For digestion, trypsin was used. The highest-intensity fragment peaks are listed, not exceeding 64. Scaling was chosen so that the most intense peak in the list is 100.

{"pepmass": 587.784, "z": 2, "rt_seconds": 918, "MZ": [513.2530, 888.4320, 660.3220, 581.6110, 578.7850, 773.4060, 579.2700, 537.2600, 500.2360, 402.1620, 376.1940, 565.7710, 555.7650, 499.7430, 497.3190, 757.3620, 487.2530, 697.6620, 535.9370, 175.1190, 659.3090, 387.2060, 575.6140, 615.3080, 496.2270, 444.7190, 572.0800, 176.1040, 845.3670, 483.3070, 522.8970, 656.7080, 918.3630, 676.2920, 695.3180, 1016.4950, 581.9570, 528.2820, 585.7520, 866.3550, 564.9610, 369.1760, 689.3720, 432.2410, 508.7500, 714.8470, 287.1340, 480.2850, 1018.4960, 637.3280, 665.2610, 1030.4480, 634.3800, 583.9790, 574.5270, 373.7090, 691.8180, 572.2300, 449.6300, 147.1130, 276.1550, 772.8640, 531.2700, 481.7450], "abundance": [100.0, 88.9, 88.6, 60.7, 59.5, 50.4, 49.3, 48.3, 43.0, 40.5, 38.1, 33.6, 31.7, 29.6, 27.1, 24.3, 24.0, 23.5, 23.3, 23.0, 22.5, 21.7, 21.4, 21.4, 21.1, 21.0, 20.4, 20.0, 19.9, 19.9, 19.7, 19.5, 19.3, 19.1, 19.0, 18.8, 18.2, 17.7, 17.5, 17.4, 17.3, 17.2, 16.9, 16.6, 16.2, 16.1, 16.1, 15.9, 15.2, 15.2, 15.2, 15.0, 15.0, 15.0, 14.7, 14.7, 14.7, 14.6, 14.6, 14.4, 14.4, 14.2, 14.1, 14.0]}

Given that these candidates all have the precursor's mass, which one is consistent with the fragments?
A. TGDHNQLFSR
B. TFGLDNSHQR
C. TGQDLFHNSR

TGQDLFHNSR, listed as C. Tally of matched b and y ions: 4 for A, 2 for B and 13 for C.

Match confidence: 99%
Peak assignments:
| m/z | ion |
|---|---|
| 513.2530 | y4 |
| 888.4320 | y7 |
| 660.3220 | y5 |
| 773.4060 | y6 |
| 579.2700 | precursor-NH3++ |
| 537.2600 | y9++ |
| 500.2360 | y8-NH3++ |
| 402.1620 | b4 |
| 376.1940 | y3 |
| 499.7430 | y8-H2O++ |
| 175.1190 | y1 |
| 387.2060 | y6++ |
| 496.2270 | y4-NH3 |
| 444.7190 | y7++ |
| 1016.4950 | y8 |
| 508.7500 | y8++ |
| 287.1340 | b3 |